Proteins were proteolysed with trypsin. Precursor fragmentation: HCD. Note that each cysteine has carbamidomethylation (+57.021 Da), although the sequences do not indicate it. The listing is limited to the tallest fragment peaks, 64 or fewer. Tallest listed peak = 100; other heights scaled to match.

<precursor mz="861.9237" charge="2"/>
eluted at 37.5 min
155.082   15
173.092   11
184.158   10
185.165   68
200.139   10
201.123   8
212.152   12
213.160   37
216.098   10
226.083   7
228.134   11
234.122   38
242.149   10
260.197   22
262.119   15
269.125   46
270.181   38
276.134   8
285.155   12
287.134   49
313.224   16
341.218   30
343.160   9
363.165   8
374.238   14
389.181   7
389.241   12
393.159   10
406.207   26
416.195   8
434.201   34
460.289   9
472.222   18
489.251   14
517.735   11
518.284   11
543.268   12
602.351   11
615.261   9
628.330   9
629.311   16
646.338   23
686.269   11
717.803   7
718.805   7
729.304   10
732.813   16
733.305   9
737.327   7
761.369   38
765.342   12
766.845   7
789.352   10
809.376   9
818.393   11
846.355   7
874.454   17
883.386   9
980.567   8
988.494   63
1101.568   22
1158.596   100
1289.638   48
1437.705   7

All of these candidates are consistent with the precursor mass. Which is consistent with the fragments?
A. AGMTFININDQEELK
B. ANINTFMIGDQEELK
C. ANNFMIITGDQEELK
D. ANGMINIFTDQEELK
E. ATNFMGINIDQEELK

Option E: ATNFMGINIDQEELK.

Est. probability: 0.99
Peak labels: 260.197 [y2]; 389.241 [y3]; 518.284 [y4]; 646.338 [y5]; 761.369 [y6]; 874.454 [y7]; 988.494 [y8]; 1101.568 [y9]; 1158.596 [y10]; 1289.638 [y11]; 173.092 [b2]; 287.134 [b3]; 434.201 [b4]; 628.330 [y5-H2O]; 629.311 [y5-NH3]; 155.082 [b2-H2O]; 269.125 [b3-H2O]; 416.195 [b4-H2O]; 406.207 [a4]; 200.139 [int(IN-CO)]; 216.098 [int(TN)]; 228.134 [int(IN)]; 234.122 [int(NF-CO)]; 262.119 [int(NF)]; 285.155 [int(GIN)]; 341.218 [int(INI)]; 343.160 [int(NID)]; 363.165 [int(TNF)]; 393.159 [int(NFM)]